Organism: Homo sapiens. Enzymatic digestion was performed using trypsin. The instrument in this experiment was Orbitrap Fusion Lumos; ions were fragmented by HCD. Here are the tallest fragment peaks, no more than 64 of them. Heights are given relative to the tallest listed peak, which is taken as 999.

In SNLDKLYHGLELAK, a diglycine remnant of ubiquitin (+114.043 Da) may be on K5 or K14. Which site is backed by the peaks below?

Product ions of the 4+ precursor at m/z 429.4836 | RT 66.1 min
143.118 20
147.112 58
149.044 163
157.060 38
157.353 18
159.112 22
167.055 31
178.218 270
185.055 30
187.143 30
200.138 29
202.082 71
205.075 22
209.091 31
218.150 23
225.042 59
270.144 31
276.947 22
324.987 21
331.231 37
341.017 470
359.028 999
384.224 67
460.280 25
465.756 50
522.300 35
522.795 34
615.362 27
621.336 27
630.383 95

The modification sits at K5, so the peptide is SNLDK[+114.0429]LYHGLELAK. Take y1 at 147.112, y7^2 at 384.224 and y6 at 630.383: this evidence fits K5 and not K14.

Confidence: 0.99
Peak identities: 147.112 = y1; 185.055 = b2-NH3; 200.138 = y2-H2O; 202.082 = b2; 218.150 = y2; 331.231 = y3; 384.224 = y7^2; 460.280 = y4; 465.756 = y8^2; 522.300 = y9^2; 630.383 = y6